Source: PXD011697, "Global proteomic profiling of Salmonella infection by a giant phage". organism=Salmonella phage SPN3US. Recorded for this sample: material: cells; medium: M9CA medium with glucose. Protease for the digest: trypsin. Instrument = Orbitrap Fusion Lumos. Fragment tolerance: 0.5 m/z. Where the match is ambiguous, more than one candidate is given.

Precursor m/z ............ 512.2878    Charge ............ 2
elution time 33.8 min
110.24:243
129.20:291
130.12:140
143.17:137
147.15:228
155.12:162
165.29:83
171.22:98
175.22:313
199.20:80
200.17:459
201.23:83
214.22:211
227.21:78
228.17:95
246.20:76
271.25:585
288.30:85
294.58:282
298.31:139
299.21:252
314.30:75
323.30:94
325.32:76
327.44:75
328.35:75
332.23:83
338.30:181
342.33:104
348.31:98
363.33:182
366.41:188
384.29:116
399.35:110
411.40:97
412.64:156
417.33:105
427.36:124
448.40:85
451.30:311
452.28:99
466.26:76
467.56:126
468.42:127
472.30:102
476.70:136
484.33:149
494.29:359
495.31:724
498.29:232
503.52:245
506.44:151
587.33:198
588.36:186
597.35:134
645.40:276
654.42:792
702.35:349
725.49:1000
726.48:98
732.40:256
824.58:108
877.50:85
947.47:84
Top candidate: AGAVAGVSHVR (confident)
Elemental formula: C43H74N16O13
Calculated mass: 1022.5621 Da
Precursor mass error: -1.1 ppm
Share of listed intensity explained: 44%
Bond coverage: 8 of 10
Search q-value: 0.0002
Observed mass: 1022.561 Da
Fragment annotation:
imm H 110.24
b2+ 129.20
y1+ 175.22
b3+ 200.17
a4+ 271.25
b4+ 299.21
y7++ 363.33
y3+ 411.40
b6+ 427.36
y9++ 448.40
y4+ 498.29
p-H2O++ 503.52
y5+ 597.35
y6+ 654.42
y7+ 725.49
y7+ isotope 726.48
b9-H2O+ 732.40
y8+ 824.58